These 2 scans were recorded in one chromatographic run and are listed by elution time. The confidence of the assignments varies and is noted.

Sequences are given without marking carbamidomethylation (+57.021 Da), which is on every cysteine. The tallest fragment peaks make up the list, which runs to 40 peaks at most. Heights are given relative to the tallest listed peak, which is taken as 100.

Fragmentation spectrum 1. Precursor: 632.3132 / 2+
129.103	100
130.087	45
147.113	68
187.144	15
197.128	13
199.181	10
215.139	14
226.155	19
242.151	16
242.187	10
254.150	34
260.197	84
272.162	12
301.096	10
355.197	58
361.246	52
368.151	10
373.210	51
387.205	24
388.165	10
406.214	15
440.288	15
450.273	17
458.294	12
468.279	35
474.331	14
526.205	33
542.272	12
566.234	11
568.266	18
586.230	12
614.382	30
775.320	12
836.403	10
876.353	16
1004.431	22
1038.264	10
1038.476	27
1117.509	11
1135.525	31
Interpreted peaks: nothing assigned
Potential peptides: no confident match

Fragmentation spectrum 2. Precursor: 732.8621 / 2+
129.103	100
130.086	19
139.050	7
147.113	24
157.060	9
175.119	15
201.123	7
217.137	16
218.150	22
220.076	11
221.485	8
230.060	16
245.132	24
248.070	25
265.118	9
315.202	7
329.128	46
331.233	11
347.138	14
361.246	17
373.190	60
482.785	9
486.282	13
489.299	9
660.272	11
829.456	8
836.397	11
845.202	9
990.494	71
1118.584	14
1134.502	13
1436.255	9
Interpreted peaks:
129.103 y1-H2O+
130.086 y1-NH3+
147.113 y1+
201.123 y2-NH3+
218.150 y2+
220.076 a2+
230.060 b2-H2O+
248.070 b2+
315.202 internal SVK
329.128 b3-H2O+
331.233 y3+
347.138 b3+
990.494 y9+
1118.584 y10+
Potential peptides:
- CSVKPTNSMEIAK, 98%

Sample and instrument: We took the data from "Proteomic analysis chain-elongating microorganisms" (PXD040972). Sample conditions: organism: Clostridium kluyveri-dominated enrichment culture; material: cell pellet; medium: mineral medium. Proteolysis was carried out with trypsin. MS/MS on Q Exactive, fragmentation by HCD.